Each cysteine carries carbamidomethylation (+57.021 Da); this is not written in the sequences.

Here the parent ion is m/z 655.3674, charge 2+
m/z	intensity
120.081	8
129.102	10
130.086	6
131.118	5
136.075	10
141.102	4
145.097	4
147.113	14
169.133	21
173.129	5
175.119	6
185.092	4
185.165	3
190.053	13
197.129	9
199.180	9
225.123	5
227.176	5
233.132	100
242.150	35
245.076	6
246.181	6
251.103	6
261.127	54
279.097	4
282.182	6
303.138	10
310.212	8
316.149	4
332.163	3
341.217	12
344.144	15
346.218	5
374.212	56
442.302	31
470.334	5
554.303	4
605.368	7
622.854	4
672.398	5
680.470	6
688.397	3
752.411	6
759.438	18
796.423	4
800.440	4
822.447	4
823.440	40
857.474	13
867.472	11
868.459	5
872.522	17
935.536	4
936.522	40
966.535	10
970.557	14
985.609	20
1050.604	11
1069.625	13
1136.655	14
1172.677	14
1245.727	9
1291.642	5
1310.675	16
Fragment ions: 147.113 y1+, 246.181 y2+, 442.302 y4+, 605.368 y5+, 752.411 y6+, 823.440 y7+, 936.522 y8+, 261.127 b2+, 374.212 b3+, 129.102 y1-H2O+, 130.086 y1-NH3+, 759.438 y7-CH4SO+, 872.522 y8-CH4SO+, 985.609 y9-CH4SO+, 197.129 b2-CH4SO+, 310.212 b3-CH4SO+, 233.132 a2+, 346.218 a3+, 199.180 internal IL-CO, 227.176 internal IL, 332.163 internal IAM(+15.99), 136.075 imm Y
Interpretation: M(+15.99)ILIAM(+15.99)YPVVK
Estimated probability: 0.99
Modified residues: oxidation on M1 and oxidation on M6; Elemental formula: C61H104N12O15S2; Calculated monoisotopic mass: 1308.7186 Da; Precursor mass error: +1.3 ppm; Explained intensity: 57%; Backbone bonds with an ion: 8 of 10; Order not shown by the fragments: M1-I2, P8-V9

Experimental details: Source species: Arabidopsis thaliana. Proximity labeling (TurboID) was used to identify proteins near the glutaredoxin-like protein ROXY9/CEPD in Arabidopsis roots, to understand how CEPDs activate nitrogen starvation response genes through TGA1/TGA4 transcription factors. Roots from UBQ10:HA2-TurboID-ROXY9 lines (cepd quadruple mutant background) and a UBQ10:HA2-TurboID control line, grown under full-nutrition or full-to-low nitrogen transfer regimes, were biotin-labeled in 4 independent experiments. Experimental condition: strain: Col-0; material: root; treatment: biotin 150 µM, 1 h; extract: streptavidin pull-down of biotinylated proteins. Enzyme: trypsin. Mass spectrometer: Q Exactive HF. Processing: isotope clusters collapsed and converted to charge 1; other peaks left as measured.